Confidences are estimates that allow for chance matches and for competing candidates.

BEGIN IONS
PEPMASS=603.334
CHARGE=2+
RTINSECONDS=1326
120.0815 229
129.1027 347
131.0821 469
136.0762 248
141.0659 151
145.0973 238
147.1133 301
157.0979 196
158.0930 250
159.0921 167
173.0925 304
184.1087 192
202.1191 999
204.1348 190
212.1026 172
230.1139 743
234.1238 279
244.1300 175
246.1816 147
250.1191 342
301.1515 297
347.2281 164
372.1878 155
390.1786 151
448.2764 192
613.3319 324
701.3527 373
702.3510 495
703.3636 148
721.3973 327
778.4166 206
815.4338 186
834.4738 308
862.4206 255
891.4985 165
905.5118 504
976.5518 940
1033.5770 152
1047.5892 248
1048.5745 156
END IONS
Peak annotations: 147.1133 is y1 | 246.1816 is y2 | 347.2281 is y3 | 448.2764 is y4 | 721.3973 is y6 | 834.4738 is y7 | 905.5118 is y8 | 976.5518 is y9 | 1047.5892 is y10 | 230.1139 is b2 | 301.1515 is b3 | 372.1878 is b4 | 129.1027 is y1-H2O | 212.1026 is b2-H2O | 131.0821 is a1 | 202.1191 is a2
Possible identities: {"[Carbamidomethyl]-TAAALC[Carbamidomethyl]LTTVK": 0.80}

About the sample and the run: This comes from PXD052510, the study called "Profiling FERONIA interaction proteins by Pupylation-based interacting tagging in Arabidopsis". The sample was prepared from Arabidopsis thaliana. Sample details: strain: Col-0; extract: anti-FLAG immunoprecipitation of pupylated proteins. The protein sample was treated with trypsin for digestion. Spectra from Orbitrap Fusion Lumos, fragmentation method HCD.